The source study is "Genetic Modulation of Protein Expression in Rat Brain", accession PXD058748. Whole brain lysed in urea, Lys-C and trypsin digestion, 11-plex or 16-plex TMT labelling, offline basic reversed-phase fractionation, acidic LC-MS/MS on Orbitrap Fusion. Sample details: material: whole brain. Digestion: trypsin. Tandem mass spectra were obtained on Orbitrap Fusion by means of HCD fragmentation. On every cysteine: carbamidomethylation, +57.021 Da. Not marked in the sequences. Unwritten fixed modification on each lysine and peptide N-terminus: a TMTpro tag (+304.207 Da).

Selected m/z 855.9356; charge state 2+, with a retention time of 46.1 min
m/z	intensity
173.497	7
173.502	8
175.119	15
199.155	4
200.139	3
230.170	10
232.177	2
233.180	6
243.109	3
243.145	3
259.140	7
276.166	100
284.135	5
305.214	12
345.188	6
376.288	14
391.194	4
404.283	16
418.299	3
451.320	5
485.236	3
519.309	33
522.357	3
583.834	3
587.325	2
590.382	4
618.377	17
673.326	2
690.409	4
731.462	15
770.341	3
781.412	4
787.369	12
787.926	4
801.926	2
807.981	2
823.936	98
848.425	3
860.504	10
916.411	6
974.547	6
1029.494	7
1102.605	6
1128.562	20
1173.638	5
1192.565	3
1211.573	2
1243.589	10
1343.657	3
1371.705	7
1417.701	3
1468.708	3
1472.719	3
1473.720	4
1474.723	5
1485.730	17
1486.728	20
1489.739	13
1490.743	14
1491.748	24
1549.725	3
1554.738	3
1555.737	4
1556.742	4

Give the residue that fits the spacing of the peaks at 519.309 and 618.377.
The peaks are 99.068 apart, matching valine (V) with residue mass 99.068.

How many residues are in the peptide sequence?
Length: 12 residues.

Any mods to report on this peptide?
Yes, as follows: oxidation on M9.

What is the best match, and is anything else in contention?
VDVLENQAM(ox)DTR, high

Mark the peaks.
y1+ = 175.119, y2-NH3+ = 259.140, y2+ = 276.166, intact tag = 305.214, a1+ = 376.288, y3+ = 391.194, b1+ = 404.283, int. LENQ = 485.236, b2+ = 519.309, a3+ = 590.382, b3+ = 618.377, y6-CH4SO+ = 673.326, b4+ = 731.462, y7-CH4SO+ = 787.369, precursor-CH4SO++ = 823.936, b5+ = 860.504, y8-CH4SO+ = 916.411, b6+ = 974.547, y9-CH4SO+ = 1029.494, b7+ = 1102.605, y10-CH4SO+ = 1128.562, b8+ = 1173.638, y10+ = 1192.565, y11-CH4SO+ = 1243.589, b10-CH4SO+ = 1371.705, b10-H2O+ = 1417.701

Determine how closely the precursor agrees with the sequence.
The calculated m/z equals 855.9362; accordingly, the error equals -0.7 ppm.